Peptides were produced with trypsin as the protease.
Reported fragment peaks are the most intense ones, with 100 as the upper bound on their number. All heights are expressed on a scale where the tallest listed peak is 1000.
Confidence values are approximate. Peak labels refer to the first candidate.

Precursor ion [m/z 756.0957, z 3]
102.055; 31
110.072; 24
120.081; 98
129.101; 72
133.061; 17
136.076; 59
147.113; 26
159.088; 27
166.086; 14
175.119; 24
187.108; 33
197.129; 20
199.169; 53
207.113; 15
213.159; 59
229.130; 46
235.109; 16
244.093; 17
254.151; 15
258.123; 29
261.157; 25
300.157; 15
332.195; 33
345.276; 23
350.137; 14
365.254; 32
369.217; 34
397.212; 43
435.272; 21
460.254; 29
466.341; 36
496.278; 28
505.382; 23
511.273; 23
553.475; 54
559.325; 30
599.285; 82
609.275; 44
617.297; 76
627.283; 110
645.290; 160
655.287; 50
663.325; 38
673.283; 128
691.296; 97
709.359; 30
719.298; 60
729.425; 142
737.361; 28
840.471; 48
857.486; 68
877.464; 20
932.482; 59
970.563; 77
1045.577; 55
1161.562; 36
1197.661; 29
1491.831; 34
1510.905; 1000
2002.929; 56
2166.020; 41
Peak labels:
m/z 147.113: y1 +K
m/z 332.195: y4 +GGA
m/z 460.254: y5 +Q
m/z 559.325: y6 +V
m/z 729.425: y8 +GL
m/z 857.486: y9 +Q
m/z 970.563: y10 +L
m/z 213.159: b2 +VL
m/z 1197.661: b14
m/z 129.101: y1-H2O
m/z 840.471: y9-NH3
m/z 102.055: Imm-E
Top hit: VLITGAGAGSIGAEVLQGLVQGGAK
Est. probability: 90%
Modifications: none | Formula: C99H172N28O32 | Calculated mass: 2265.2692 Da | Bonds covered: 9 of 24 | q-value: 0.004 | Precursor neutral mass: 2265.265 Da | Termini: one end was not made by the enzyme